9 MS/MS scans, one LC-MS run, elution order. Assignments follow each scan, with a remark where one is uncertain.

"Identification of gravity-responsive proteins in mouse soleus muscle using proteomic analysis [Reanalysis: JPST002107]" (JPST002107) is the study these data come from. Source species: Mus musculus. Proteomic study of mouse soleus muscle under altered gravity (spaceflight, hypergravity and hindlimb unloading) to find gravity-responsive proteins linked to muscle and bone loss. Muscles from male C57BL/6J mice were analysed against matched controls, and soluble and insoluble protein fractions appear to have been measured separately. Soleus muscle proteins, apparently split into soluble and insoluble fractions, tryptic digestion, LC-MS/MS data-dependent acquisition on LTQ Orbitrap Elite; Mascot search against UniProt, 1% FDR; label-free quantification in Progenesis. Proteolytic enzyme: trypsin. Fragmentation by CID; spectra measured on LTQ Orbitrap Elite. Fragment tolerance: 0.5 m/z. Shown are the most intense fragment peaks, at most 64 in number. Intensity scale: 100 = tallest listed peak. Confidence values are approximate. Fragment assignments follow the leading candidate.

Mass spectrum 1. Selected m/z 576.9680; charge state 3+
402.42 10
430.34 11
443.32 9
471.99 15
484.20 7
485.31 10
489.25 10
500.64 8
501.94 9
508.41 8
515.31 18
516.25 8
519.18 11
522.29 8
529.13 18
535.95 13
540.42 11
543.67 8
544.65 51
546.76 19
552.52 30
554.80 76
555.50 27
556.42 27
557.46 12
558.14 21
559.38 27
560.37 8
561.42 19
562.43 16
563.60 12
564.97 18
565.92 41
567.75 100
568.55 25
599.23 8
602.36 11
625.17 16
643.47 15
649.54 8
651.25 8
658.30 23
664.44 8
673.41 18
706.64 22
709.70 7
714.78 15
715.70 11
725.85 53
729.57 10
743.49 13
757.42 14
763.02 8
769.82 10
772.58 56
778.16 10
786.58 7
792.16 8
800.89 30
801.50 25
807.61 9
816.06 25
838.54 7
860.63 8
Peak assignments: {"b4": 430.34, "y7^2 or b11^3": 443.32, "y8^2": 500.64, "y4": 515.31, "y4 M+1": 516.25, "y5": 643.47, "b11^2": 664.44, "y12^2": 743.49, "y6": 757.42, "b13^2": 778.16, "y13^2": 800.89}
Candidate sequences: {"KDGEE[Carbamidomethyl]IDKNQINIR": "speculative", "K[Carbamidomethyl]DGEEIDKNQINIR": "speculative", "KDGE[Carbamidomethyl]EIDKNQINIR": "speculative", "[Carbamidomethyl]-KDGEEIDKNQINIR": "speculative"}
The fragments leave the site open.

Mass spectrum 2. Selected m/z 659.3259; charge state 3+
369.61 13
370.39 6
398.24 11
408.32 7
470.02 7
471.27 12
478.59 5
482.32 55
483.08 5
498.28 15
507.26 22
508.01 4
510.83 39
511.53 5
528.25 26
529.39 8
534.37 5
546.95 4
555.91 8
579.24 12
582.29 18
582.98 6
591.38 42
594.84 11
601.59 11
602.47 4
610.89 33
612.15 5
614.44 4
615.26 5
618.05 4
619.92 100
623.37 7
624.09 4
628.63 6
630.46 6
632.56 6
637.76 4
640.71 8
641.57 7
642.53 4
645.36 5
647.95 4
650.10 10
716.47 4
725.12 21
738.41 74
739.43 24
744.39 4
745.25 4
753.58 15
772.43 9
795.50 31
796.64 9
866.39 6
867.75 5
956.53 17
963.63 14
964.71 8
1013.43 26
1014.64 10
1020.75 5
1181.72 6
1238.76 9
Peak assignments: {"y9^2": 398.24, "y5": 471.27, "y11^2": 482.32, "b11-H2O^2": 498.28, "b11^2": 507.26, "y12^2": 510.83, "y6": 528.25, "y6 M+1": 529.39, "b12^2": 555.91, "b13-H2O^2": 582.29, "b13^2": 591.38, "y14^2": 594.84, "b14-H2O^2": 610.89, "b6-H2O": 612.15, "b14^2": 619.92, "b16^2": 725.12, "y8": 738.41, "y8 M+1": 739.43, "b17-H2O^2": 744.39, "b17^2": 753.58, "y9": 795.50, "y9 M+1": 796.64, "b10": 956.53, "y11": 963.63, "y11 M+1": 964.71, "b11": 1013.43}
Candidate sequences: {"N[Deamidated]GDRGETGPAGPAGPIGPAGAR": "good"}
Chemical formula: C81H130N28O30 | Stretches of unproven order: N1-G8, P9-A10, P15-I16, P18-R22

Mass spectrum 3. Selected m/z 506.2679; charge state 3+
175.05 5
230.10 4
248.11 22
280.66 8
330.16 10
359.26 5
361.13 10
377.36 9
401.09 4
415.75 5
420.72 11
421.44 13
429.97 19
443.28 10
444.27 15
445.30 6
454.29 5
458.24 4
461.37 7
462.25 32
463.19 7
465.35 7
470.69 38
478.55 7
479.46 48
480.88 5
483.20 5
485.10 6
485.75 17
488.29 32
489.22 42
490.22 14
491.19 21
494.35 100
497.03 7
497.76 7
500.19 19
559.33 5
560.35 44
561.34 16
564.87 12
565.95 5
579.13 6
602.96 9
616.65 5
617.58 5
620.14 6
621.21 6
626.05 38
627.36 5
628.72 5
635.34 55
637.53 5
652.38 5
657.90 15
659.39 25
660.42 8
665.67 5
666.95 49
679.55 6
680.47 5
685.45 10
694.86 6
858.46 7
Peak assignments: {"y1": 175.05, "y5^2": 330.16, "y2": 361.13, "b8-H2O^2": 420.72, "b8^2": 429.97, "a5": 443.28, "b5-NH3": 454.29, "b9^2": 479.46, "y3": 489.22, "y3 M+1": 490.22, "y9^2": 559.33, "y4": 560.35, "y4 M+1": 561.34, "y11-H2O^2": 657.90, "y5": 659.39, "y5 M+1": 660.42, "y11^2": 666.95, "b8": 858.46}
Candidate sequences: {"ALSKANSE[Carbamidomethyl]VAQWR": "tentative", "ALSK[Carbamidomethyl]ANSEVAQWR": "speculative", "[Carbamidomethyl]-ALSKANSEVAQWR": "speculative"}
The fragments leave the site open.

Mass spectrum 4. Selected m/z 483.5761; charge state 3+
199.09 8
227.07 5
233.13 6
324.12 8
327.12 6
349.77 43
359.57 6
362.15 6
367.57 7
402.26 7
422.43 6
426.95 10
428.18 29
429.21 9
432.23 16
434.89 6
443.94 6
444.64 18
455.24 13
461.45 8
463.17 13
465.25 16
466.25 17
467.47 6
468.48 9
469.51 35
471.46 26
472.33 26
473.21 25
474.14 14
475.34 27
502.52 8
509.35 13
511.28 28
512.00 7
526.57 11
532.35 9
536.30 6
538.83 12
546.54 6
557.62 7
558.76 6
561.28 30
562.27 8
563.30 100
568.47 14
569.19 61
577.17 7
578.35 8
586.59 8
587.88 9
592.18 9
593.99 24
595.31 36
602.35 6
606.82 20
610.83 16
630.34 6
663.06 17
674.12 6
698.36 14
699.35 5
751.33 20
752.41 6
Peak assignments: {"y6^2": 349.77, "b3": 428.18, "b3 M+1": 429.21, "y4": 432.23, "b6^2": 444.64, "b7^2": 509.35, "y8^2": 511.28, "y5": 561.28, "y5 M+1": 562.27, "y9^2": 569.19, "b9^2": 602.35, "y6": 698.36, "y6 M+1": 699.35, "b5": 751.33, "b5 M+1": 752.41}
Candidate sequences: {"[Carbamyl]-LRDWHHEVSAR": "fair"}

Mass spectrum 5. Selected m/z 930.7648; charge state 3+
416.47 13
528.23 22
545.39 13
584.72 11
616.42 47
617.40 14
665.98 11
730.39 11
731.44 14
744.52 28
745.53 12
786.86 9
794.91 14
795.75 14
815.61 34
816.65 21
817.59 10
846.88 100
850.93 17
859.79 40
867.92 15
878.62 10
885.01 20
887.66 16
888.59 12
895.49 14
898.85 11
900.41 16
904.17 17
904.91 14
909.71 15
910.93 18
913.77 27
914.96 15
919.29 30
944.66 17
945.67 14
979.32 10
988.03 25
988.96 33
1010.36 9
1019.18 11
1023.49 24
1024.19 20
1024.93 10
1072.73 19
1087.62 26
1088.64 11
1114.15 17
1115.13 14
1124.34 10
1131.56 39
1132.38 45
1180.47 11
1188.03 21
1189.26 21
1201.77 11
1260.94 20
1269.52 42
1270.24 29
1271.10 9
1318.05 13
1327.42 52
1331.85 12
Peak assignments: {"y3": 416.47, "b4": 528.23, "y4": 545.39, "y5": 616.42, "y5 M+1": 617.40, "y11^2 or b10^2": 665.98, "b11^2 or y12^2": 730.39, "y6": 744.52, "y6 M+1": 745.53, "b12^2": 794.91, "y7": 815.61, "y7 M+1": 816.65, "y20^3": 846.88, "b13^2": 859.79, "y8": 944.66, "y8 M+1": 945.67, "b15^2": 988.03, "b16^2": 1023.49, "y9": 1072.73, "b17^2": 1087.62, "b18-H2O^2": 1114.15, "y18^2": 1131.56, "y19^2": 1189.26, "y10": 1201.77, "y20^2": 1269.52}
Candidate sequences: {"HDC[Carbamidomethyl]DLLREQYEEEQEAKAELQR picked at isotope +1": "fair", "HDC[Carbamidomethyl]DLLREQ[Deamidated]YEEEQEAKAELQR": "speculative"}

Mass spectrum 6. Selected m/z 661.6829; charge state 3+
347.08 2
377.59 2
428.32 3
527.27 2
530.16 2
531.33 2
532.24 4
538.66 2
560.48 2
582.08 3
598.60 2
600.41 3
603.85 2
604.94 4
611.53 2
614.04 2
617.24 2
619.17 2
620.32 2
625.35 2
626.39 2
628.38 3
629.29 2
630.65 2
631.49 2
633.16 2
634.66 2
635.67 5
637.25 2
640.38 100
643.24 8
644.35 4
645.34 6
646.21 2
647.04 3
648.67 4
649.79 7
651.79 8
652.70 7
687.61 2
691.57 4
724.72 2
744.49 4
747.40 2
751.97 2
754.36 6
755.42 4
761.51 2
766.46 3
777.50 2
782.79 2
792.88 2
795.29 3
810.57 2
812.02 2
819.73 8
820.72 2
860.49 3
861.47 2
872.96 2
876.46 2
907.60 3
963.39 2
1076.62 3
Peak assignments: {"y4": 532.24, "y5-NH3": 628.38, "y5": 645.34, "y5 M+1": 646.21, "y6": 744.49, "y7": 907.60, "b10": 1076.62}
Candidate sequences: {"RLGFSEEGSLYVLK[Carbamidomethyl]GDR": "speculative", "RLGFSEEGSLYVLKGD[Carbamidomethyl]R": "speculative"}
The fragments leave the site open.

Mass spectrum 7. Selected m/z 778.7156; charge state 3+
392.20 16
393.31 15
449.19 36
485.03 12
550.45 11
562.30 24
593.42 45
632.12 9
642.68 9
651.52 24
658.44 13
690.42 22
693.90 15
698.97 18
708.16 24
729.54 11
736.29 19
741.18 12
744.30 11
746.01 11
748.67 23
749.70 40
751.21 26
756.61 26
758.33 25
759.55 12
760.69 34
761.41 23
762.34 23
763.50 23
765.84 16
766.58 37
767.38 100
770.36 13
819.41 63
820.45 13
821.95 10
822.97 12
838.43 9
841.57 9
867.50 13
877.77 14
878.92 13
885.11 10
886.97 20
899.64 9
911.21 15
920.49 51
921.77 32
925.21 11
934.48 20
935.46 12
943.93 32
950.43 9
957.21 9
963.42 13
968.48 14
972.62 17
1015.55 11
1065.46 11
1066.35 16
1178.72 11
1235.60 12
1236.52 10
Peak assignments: {"y4": 392.20, "y5": 449.19, "b9^2": 550.45, "y6": 562.30, "b11^2": 651.52, "y7": 690.42, "b12-H2O^2": 698.97, "b12^2": 708.16, "b13^2": 758.33, "y8": 819.41, "y8 M+1": 820.45, "b14^2": 822.97, "b15^2": 886.97, "y9": 920.49, "b16-H2O^2": 934.48, "b16^2": 943.93, "b18^2 or y10-H2O": 1015.55, "y12": 1235.60, "y12 M+1": 1236.52}
Candidate sequences: {"EN[Deamidated]KNLQEEISDLTEQLGSTGK": "speculative", "ENKN[Deamidated]LQEEISDLTEQLGSTGK": "speculative", "ENKNLQ[Deamidated]EEISDLTEQLGSTGK": "speculative"}
The fragments leave the site open.

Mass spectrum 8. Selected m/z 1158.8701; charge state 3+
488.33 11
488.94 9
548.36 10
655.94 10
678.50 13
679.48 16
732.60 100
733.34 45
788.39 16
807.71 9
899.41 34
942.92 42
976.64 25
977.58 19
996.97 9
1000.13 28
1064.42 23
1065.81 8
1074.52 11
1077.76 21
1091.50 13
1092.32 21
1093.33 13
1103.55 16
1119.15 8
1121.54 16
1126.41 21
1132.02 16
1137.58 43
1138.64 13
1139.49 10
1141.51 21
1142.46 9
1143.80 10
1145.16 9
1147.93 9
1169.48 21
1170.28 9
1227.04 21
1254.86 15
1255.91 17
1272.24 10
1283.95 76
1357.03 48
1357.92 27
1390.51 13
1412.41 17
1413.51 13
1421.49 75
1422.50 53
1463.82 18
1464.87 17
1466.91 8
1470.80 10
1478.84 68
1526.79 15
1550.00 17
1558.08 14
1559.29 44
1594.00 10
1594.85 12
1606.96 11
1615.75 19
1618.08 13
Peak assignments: {"y4-H2O": 548.36, "y11^2": 655.94, "y5": 679.48, "y13^2": 733.34, "y6": 807.71, "y16^2": 899.41, "y17^2": 942.92, "b18-H2O^2": 996.97, "y18^2": 1000.13, "y19^2": 1064.42, "b10": 1137.58, "b10 M+1": 1138.64, "y21^2": 1169.48, "y22^2": 1227.04, "y24^2": 1283.95, "y25^2": 1357.03, "y26^2": 1421.49, "y14 or b29^2": 1594.00}
Candidate sequences: {"NMNC[Carbamidomethyl]IEM[Oxidation]GGNPLENSGFEPGAFDGLKLN[Deamidated]YLR": "tentative", "NMNC[Carbamidomethyl]IEM[Oxidation]GGNPLEN[Deamidated]SGFEPGAFDGLKLNYLR": "speculative", "NM[Oxidation]NC[Carbamidomethyl]IEMGGNPLENSGFEPGAFDGLKLN[Deamidated]YLR": "speculative"}
The fragments leave the site open.

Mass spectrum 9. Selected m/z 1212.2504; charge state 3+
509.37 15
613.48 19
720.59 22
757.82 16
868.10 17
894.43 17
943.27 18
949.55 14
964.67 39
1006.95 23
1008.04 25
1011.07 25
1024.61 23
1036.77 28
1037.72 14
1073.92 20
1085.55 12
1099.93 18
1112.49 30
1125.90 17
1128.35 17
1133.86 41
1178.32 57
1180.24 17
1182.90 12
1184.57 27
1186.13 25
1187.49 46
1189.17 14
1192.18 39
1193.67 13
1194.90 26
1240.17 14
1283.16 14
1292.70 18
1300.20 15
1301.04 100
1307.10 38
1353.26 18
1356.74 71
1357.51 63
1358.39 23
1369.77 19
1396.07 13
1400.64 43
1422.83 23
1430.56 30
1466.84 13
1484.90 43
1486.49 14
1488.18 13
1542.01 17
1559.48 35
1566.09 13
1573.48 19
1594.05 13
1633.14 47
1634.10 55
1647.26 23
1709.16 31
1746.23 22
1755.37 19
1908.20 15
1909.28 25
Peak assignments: {"y6": 720.59, "y8": 964.67, "y10": 1184.57, "y21^2": 1186.13, "y23^2": 1300.20, "y24^2": 1356.74, "y12": 1369.77, "b24^2": 1400.64, "y25^2": 1430.56, "y13-H2O": 1466.84, "y13": 1484.90, "b13": 1594.05, "b16": 1908.20}
Candidate sequences: {"KIEFEQFLPMMQAISNNKDQGGYEDFVEGLR picked at isotope +1": "fair", "KIEFEQ[Deamidated]FLPMMQAISNNKDQGGYEDFVEGLR": "speculative"}
Either deamidation, or the instrument picked a heavier isotope.